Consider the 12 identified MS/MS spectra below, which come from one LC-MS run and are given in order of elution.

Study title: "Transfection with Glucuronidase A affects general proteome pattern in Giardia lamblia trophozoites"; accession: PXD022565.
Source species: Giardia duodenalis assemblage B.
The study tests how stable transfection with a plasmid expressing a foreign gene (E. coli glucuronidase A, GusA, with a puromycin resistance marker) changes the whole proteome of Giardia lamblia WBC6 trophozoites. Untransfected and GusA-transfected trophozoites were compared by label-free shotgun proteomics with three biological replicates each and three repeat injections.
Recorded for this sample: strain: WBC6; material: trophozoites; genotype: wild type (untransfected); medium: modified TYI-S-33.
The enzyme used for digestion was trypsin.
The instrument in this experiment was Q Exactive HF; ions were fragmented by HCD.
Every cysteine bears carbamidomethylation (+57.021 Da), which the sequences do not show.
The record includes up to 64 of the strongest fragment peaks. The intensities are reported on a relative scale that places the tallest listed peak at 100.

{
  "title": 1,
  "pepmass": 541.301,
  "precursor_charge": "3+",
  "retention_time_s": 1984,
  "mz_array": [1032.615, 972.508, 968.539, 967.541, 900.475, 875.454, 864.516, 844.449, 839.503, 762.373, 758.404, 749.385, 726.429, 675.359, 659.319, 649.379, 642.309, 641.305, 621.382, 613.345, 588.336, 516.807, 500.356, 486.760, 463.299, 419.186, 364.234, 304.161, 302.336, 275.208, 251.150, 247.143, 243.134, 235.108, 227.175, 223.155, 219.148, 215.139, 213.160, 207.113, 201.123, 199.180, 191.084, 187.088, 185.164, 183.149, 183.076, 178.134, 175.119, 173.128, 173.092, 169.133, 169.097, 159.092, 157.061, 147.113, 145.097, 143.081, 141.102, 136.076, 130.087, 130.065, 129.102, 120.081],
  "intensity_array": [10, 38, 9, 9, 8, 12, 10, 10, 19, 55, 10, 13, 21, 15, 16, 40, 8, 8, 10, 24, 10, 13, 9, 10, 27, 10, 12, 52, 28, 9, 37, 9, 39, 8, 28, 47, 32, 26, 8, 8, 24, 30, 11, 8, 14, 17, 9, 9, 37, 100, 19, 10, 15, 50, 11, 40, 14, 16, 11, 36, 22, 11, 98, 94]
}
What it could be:
1) HIIVWPISQKDER isolated at M+1 | 99%
Formula: C74H117N21O20 | Monoisotopic mass: 1619.8784 Da
Ion assignments: 762.373 y6; 304.161 y2; 159.092 immonium W; 223.155 a2; 649.379 b5; 972.508 y8; 175.119 y1; 251.150 b2; 463.299 b4; 364.234 b3; 875.454 y7; 486.760 y8²⁺; 621.382 a5; 419.186 y3

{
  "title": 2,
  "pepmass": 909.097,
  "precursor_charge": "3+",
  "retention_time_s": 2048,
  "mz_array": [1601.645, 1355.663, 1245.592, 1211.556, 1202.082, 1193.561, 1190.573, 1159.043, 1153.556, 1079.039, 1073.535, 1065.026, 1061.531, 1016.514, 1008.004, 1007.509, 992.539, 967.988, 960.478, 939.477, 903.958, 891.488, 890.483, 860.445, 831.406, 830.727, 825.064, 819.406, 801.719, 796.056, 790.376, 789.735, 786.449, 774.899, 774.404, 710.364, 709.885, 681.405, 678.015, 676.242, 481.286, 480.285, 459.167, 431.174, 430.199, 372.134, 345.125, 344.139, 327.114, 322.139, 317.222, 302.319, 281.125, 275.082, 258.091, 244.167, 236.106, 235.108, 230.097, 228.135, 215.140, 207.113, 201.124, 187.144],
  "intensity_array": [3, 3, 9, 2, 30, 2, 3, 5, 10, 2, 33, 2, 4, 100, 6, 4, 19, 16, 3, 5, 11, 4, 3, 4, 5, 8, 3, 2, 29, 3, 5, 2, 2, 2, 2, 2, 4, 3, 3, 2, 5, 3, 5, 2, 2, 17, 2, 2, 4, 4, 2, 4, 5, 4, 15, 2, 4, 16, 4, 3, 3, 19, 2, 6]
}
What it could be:
1) SFSPCNPGASATEQANRYPSNSILR isolated at M+1 | 99%
Formula: C114H178N36O40S | Monoisotopic mass: 2723.2722 Da
Ion assignments: 1016.514 y19²⁺; 1073.535 y20²⁺; 1202.082 y22²⁺; 801.719 y22³⁺; 207.113 a2; 372.134 int. PCN; 235.108 b2; 967.988 y18²⁺; 258.091 int. PC; 903.958 y16²⁺; 1153.556 y21²⁺; 1245.592 y23²⁺; 830.727 y23³⁺; 1008.004 y19-NH3²⁺; 459.167 int. SPCN; 939.477 y17²⁺; 322.139 b3; 860.445 y15²⁺; 230.097 int. PC-CO; 709.885 y12²⁺; 327.114 int. SPC-H2O; 275.082 int. CN; 1007.509 y19-H2O²⁺; 786.449 y7; 1193.561 y22-NH3²⁺; 201.124 int. SI; 345.125 int. SPC; 1065.026 y20-NH3²⁺; 774.404 y13²⁺; 676.242 b6-NH3

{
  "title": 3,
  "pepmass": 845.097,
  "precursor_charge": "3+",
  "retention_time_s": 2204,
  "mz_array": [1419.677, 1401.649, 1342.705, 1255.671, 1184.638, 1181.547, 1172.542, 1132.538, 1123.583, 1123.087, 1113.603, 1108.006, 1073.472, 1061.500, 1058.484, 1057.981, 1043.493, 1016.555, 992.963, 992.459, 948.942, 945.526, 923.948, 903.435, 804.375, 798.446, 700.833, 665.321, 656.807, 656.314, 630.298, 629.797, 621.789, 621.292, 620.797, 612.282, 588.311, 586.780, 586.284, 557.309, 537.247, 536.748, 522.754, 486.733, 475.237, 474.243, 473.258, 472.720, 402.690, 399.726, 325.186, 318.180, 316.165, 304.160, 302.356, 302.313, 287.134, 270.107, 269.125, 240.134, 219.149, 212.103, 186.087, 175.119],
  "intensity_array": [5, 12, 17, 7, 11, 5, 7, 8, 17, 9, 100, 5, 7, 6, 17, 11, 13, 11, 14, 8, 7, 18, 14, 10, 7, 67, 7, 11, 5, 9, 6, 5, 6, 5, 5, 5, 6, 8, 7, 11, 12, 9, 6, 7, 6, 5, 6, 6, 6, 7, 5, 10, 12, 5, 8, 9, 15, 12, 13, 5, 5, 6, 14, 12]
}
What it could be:
1) QGTPGQQHQQVSAAPAFPLNVAER isolated at M+2 | 90%
Formula: C109H171N35O35 | Monoisotopic mass: 2530.2677 Da
Ion assignments: 1113.603 y10; 798.446 y7; 945.526 y8; 1342.705 y13; 1123.583 y21²⁺ 13C; 287.134 b3; 186.087 b2; 269.125 b3-H2O; 270.107 b3-NH3; 537.247 b10-NH3²⁺; 1401.649 b14-NH3; 175.119 y1; 316.165 int. PAF; 1184.638 y11; 557.309 y10²⁺; 665.321 b13-H2O²⁺; 1016.555 y9; 1123.087 y21²⁺; 536.748 b10-H2O²⁺; 586.780 b11-NH3²⁺; 1073.472 b10-NH3; 586.284 b11-H2O²⁺; 1255.671 y12; 399.726 y7²⁺; 700.833 b14-H2O²⁺; 1172.542 b11-NH3; 472.720 b9-H2O²⁺; 473.258 y8²⁺; 588.311 y5; 630.298 b12-NH3²⁺; 304.160 y2; 240.134 int. AAP; 325.186 int. PLN; 629.797 b12-H2O²⁺

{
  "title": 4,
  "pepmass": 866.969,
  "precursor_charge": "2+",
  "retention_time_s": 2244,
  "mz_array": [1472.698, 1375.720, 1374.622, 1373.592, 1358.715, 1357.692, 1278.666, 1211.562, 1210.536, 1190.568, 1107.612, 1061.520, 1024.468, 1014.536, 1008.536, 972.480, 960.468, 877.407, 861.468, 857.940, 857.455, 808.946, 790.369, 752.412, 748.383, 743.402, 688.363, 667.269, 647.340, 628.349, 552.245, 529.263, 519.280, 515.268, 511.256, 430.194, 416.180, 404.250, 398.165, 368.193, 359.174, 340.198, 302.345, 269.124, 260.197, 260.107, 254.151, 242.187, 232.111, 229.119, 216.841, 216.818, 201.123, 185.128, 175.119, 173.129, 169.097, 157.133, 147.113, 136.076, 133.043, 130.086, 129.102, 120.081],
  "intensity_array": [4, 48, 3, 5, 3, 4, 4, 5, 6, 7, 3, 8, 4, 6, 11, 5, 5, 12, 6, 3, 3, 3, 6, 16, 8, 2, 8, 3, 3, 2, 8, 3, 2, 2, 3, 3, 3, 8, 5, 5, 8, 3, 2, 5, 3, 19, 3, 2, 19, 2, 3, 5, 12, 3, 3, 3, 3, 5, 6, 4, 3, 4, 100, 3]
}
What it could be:
1) DIKPGNVFLTQDGSIK isolated at M+1 | 99%
Formula: C77H126N20O25 | Monoisotopic mass: 1730.9203 Da
Ion assignments: 129.102 y1-H2O; 1375.720 y13; 752.412 y14²⁺; 201.123 a2; 1008.536 y9; 688.363 y13²⁺; 748.383 y7; 404.250 y4; 147.113 y1; 861.468 y8; 269.124 int. PGN; 368.193 int. PGNV; 1278.666 y12; 130.086 y1-NH3; 260.197 y2; 808.946 y15²⁺; 857.455 p-H2O²⁺; 1107.612 y10; 120.081 immonium F; 647.340 y6; 519.280 y5; 743.402 y14-H2O²⁺; 229.119 b2; 628.349 int. PGNVFL; 242.187 y2-H2O

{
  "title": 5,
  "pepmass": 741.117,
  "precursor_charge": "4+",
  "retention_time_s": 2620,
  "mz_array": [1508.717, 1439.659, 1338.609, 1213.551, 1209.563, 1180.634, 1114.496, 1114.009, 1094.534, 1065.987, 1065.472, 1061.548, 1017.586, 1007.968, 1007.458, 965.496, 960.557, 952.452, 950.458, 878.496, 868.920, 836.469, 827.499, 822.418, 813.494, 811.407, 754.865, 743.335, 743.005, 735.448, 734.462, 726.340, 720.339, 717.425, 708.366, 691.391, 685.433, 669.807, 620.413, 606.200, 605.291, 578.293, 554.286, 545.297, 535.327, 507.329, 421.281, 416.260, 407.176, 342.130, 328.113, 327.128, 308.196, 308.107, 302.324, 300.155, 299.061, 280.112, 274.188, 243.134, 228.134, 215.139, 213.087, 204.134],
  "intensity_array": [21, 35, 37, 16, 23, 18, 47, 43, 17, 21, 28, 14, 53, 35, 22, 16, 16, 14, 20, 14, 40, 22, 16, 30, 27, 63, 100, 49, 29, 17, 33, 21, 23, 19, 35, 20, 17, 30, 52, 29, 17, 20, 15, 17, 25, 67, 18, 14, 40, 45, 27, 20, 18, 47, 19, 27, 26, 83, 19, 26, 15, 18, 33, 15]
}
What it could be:
1) KAPPLINPDDYDLGIEDEEKYEQLR isolated at M+1 | 90%
Formula: C131H202N32O46 | Monoisotopic mass: 2959.4451 Da
Ion assignments: 754.865 y12²⁺; 507.329 b5; 811.407 y13²⁺; 620.413 b6; 743.335 y18³⁺ 13C; 1114.009 y18²⁺; 868.920 y14²⁺; 1338.609 y10; 1007.968 y16²⁺; 708.366 y5; 734.462 b7; 213.087 int. PD; 669.807 y10²⁺; 743.005 y18³⁺; 606.200 int. PDDYD; 1065.472 y17²⁺; 300.155 int. GIE; 328.113 int. PDD; 813.494 b8-H2O; 243.134 int. IE; 535.327 int. PPLIN; 1209.563 y9; 836.469 y6; 1508.717 y12; 726.340 y11²⁺; 327.128 int. NPD; 950.458 y15²⁺; 717.425 b7-NH3; 215.139 int. IE-CO; 421.281 int. PPLI; 308.196 int. PPL; 1094.534 y8; 545.297 y4; 605.291 y9²⁺; 965.496 y7; 228.134 int. IN; 416.260 y3; 1061.548 b10

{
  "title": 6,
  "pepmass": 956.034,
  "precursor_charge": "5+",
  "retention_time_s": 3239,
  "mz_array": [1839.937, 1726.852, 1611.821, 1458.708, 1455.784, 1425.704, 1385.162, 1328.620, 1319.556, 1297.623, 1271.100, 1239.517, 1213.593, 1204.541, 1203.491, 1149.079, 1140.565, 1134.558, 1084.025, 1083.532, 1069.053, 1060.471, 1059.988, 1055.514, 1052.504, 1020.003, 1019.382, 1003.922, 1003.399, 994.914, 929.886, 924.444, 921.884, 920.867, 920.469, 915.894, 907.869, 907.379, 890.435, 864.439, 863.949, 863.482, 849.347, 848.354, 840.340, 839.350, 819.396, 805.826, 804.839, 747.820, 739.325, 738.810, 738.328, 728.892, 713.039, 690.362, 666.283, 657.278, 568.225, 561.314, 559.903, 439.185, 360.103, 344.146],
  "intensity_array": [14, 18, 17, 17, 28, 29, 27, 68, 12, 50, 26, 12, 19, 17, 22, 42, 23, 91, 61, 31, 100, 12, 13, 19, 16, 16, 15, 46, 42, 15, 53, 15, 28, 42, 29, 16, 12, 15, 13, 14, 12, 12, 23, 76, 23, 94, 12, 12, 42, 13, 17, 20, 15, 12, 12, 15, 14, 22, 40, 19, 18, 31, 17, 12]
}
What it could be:
1) IFHGYHTDEGSSYNSYFIDDECPTVIDSVKYPFAEEWLSR isolated at M+2 | 99%
Formula: C217H301N51O70S | Monoisotopic mass: 4773.1282 Da
Ion assignments: 1069.053 y18²⁺; 839.350 b15-H2O²⁺; 1134.558 y9; 848.354 b15²⁺; 1328.620 y22²⁺; 929.886 b16²⁺; 1297.623 y10; 1149.079 y19²⁺; 804.839 b14²⁺; 920.469 y15²⁺; 1425.704 y11; 1385.162 y23²⁺; 1271.100 y21²⁺; 1140.565 y19-NH3²⁺; 657.278 b12-H2O²⁺; 738.810 b13-H2O²⁺; 561.314 y4; 1213.593 y20²⁺; 1726.852 y14; 360.103 int. DDE; 1458.708 y24²⁺; 1611.821 y13; 994.914 b17-NH3²⁺; 690.362 y5; 1839.937 y15; 666.283 b12²⁺; 747.820 b13²⁺; 890.435 y7; 713.039 y18³⁺; 344.146 int. IDD; 819.396 y6; 1239.517 b21²⁺

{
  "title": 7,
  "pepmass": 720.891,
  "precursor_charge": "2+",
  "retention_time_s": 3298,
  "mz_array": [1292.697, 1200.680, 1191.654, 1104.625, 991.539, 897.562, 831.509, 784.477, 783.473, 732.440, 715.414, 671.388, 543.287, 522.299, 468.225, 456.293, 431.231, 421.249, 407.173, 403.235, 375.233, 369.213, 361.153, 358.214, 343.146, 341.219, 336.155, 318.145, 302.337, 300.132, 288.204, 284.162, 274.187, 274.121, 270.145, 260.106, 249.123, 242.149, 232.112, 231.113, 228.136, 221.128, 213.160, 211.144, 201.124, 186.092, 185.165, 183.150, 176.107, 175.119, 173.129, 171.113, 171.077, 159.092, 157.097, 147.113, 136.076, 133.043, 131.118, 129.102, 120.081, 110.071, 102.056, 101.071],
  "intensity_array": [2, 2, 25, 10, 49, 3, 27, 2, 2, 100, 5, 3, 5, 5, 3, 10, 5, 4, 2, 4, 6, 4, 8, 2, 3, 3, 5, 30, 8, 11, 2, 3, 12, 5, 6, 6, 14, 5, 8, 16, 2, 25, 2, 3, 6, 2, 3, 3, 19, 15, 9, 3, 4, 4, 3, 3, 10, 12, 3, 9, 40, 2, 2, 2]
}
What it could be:
1) FTSLCVPLFSLR isolated at M+1 | 99%
Formula: C67H106N16O17S | Monoisotopic mass: 1438.7643 Da
Ion assignments: 732.440 y6; 991.539 y8; 120.081 immonium F; 318.145 b3-H2O; 831.509 y7; 1191.654 y10; 221.128 a2; 231.113 b2-H2O; 175.119 y1; 249.123 b2; 133.043 immonium C(cam); 1104.625 y9; 173.129 int. SL-CO; 361.153 int. SLC; 232.112 int. CV-CO; 201.124 int. SL; 260.106 int. CV; 375.233 y3; 715.414 y6-NH3; 274.121 int. LC; 336.155 b3; 431.231 b4-H2O; 522.299 y4; 211.144 int. PL; 343.146 int. SLC-H2O; 183.150 int. PL-CO; 288.204 y2; 1292.697 y11; 358.214 int. PLF

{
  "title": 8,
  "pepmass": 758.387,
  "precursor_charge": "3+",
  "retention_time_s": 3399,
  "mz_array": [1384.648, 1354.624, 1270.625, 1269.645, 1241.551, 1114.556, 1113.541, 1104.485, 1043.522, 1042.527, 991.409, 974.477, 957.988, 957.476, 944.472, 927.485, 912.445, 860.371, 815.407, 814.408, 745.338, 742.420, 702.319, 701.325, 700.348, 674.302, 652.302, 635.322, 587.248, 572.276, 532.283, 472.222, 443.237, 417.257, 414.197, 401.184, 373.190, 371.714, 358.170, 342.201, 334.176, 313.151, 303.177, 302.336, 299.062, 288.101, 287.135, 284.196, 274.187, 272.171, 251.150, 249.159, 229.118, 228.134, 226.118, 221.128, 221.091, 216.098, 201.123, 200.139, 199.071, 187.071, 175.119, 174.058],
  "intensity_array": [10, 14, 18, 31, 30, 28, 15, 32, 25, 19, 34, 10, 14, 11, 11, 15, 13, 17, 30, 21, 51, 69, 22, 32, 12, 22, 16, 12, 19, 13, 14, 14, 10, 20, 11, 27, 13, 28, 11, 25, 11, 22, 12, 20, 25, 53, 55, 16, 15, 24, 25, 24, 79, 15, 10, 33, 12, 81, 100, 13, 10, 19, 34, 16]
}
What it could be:
1) TNAAYGLLILHLMDAPNAGCR isolated at M+2 | 99%
Formula: C98H159N29O29S2 | Monoisotopic mass: 2270.1300 Da
Ion assignments: 216.098 b2; 287.135 b3; 745.338 y7; 991.409 y9; 175.119 y1; 1104.485 y10; 1241.551 y11; 674.302 y6; 860.371 y8; 284.196 int. GLL; 1354.624 y12; 358.170 b4; 334.176 int. YGL; 957.476 y17²⁺; 199.071 b2-NH3

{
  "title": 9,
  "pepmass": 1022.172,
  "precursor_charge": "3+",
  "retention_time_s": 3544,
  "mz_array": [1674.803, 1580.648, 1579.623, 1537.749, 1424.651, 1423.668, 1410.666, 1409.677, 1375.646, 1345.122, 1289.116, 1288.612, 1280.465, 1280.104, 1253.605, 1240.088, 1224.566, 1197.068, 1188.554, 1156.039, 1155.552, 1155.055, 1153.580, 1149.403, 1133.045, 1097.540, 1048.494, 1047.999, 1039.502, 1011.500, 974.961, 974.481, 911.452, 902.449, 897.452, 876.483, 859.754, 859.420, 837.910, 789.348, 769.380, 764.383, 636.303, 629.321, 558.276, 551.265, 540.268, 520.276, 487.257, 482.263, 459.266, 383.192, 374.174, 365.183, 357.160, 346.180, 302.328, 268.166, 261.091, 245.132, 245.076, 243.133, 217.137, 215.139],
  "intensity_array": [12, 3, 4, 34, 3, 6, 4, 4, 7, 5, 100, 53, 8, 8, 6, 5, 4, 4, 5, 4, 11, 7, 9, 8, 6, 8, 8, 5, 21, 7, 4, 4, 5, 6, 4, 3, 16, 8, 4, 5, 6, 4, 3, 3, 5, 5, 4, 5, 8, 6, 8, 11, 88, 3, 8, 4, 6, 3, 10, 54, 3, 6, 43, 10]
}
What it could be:
1) LMEIPGIDVFCIHPTADEIFGRPCFK isolated at M+2 | 99%
Formula: C139H212N34O38S3 | Monoisotopic mass: 3061.4864 Da
Ion assignments: 1289.116 y22²⁺ 13C; 374.174 b3; 245.132 b2; 1288.612 y22²⁺; 217.137 a2; 1537.749 y13; 1039.502 y17-NH3²⁺; 1674.803 y14; 383.192 int. PGID; 1155.552 y19²⁺ 13C; 261.091 int. ME; 215.139 int. EI-CO; 1153.580 y9; 459.266 a4; 1048.494 y17²⁺ 13C; 1097.540 y18²⁺; 1280.104 y22-NH3²⁺; 487.257 b4; 1155.055 y19²⁺; 769.380 y13²⁺; 1423.668 y12-NH3; 482.263 int. PGIDV; 243.133 int. EI; 911.452 y7; 551.265 y4; 1047.999 y17²⁺; 1240.088 y21²⁺; 764.383 y6; 1409.677 y24²⁺; 346.180 a3; 837.910 y14²⁺; 974.481 y16²⁺; 268.166 int. IPG; 245.076 int. DE

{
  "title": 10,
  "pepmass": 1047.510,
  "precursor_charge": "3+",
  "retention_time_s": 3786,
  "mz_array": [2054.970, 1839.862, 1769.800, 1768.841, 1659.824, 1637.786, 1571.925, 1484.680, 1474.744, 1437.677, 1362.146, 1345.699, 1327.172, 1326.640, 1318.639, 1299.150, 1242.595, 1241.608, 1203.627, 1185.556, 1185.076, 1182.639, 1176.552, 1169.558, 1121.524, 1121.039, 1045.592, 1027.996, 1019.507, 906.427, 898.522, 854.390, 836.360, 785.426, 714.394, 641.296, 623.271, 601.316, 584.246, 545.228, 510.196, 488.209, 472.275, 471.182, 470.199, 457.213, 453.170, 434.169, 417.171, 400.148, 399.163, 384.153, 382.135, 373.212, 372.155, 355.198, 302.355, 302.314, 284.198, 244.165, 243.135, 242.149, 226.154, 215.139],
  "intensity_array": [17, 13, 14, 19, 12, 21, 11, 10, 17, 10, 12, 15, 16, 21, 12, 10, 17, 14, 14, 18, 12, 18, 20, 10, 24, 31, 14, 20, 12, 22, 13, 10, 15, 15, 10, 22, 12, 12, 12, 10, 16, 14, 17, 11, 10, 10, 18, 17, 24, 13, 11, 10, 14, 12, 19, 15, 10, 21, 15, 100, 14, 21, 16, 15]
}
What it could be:
1) SSGNAAGLLQWSQAMYEYHFIALEVEPK isolated at M+1 | 99%
Formula: C143H211N35O43S | Monoisotopic mass: 3138.5121 Da
Ion assignments: 244.165 y2; 1121.039 y18²⁺; 1121.524 b20²⁺; 417.171 b5; 641.296 b8-NH3; 242.149 int. LQ; 1326.640 y22²⁺; 1176.552 y19-NH3²⁺; 1027.996 y17²⁺; 1768.841 y14; 1182.639 y10; 472.275 y4; 1474.744 y12; 2054.970 y17; 226.154 y2-H2O; 215.139 int. LE-CO; 355.198 y3-H2O; 1345.699 y11; 284.198 int. GLL; 785.426 y7; 488.209 b6; 1045.592 y9; 1241.608 y20²⁺; 243.135 int. LE; 1839.862 y15; 400.148 b5-NH3; 898.522 y8; 373.212 y3; 601.316 y5; 1185.076 y19²⁺; 399.163 b5-H2O; 471.182 b6-NH3; 1484.680 b15-H2O; 470.199 b6-H2O; 714.394 y6; 545.228 b7

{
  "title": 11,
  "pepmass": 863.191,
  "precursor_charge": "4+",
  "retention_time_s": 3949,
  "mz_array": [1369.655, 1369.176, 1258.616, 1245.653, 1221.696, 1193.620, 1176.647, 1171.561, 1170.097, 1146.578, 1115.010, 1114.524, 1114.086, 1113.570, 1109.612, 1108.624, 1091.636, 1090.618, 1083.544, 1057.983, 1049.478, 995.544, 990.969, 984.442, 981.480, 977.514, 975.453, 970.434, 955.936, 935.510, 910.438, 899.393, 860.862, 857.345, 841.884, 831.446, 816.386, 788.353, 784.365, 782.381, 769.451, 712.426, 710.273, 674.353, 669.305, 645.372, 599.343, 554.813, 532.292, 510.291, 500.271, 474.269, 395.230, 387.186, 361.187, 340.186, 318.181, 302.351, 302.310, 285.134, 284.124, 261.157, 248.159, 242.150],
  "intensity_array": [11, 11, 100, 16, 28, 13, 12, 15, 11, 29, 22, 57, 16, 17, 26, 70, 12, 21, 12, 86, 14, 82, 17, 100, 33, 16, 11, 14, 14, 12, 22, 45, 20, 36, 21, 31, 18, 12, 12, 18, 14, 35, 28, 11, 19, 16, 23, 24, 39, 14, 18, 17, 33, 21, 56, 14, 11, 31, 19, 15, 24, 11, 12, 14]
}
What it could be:
1) ILGTDIVGPELLLFGLDDDGHPSQDWIHFTK isolated at M+1 | 99%
Formula: C159H238N38O48 | Monoisotopic mass: 3447.7351 Da
Ion assignments: 984.442 y17²⁺; 1258.616 y10; 1057.983 y18²⁺; 995.544 b10; 1108.624 b11; 1114.524 y19²⁺; 899.393 y15²⁺; 532.292 y4; 712.426 b7; 395.230 y3; 831.446 y6; 1221.696 b12; 284.124 int. GPE; 841.884 y14²⁺; 387.186 int. LGTD; 1090.618 b11-H2O; 500.271 b5; 977.514 b10-H2O; 645.372 y5; 285.134 int. HF; 340.186 int. PEL; 769.451 b8; 955.936 y16²⁺; 1049.478 y18-NH3²⁺; 248.159 y2; 784.365 y13²⁺; 318.181 int. LFG; 1369.176 y24²⁺; 975.453 y17-H2O²⁺; 261.157 int. LF

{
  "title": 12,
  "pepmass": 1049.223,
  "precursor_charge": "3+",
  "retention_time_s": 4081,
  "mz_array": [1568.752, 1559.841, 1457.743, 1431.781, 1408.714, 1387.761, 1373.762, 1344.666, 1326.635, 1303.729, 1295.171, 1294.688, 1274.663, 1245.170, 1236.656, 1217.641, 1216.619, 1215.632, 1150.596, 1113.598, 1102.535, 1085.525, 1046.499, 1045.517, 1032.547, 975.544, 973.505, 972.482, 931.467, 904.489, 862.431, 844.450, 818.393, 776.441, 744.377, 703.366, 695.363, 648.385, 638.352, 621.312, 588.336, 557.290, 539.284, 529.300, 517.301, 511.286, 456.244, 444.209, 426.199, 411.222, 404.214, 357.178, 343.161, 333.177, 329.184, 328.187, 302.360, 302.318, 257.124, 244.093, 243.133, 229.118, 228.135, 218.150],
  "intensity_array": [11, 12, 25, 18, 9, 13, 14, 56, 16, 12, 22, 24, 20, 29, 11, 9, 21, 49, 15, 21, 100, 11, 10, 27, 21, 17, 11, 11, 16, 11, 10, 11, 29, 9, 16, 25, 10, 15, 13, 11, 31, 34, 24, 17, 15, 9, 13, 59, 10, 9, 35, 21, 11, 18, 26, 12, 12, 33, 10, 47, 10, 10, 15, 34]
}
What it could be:
1) TVQDIVGLIQHVQQQIELGNLDDALADAK isolated at M+1 | 99%
Formula: C136H226N38O47 | Monoisotopic mass: 3143.6463 Da
Ion assignments: 1102.535 y11; 444.209 b4; 1344.666 y13; 1215.632 y12; 244.093 int. QD; 404.214 y4; 218.150 y2; 557.290 b5; 588.336 y6; 818.393 y8; 1245.170 y23²⁺; 1045.517 y10; 329.184 b3; 703.366 y7; 1457.743 y14; 1294.688 y24²⁺; 539.284 b5-H2O; 1216.619 y22²⁺; 357.178 int. QDI; 1431.781 b13; 333.177 y3; 529.300 a5; 1326.635 y13-H2O; 931.467 y9; 228.135 int. VQ; 517.301 y5; 638.352 b6-H2O; 456.244 int. VQDI; 328.187 int. DIV; 1303.729 b12; 1559.841 b14; 343.161 int. VQD; 1085.525 y11-NH3; 1236.656 y23-NH3²⁺; 1568.752 y15-NH3; 844.450 b15²⁺; 243.133 int. IE; 229.118 int. DI; 257.124 int. QQ; 426.199 b4-H2O; 695.363 b7-H2O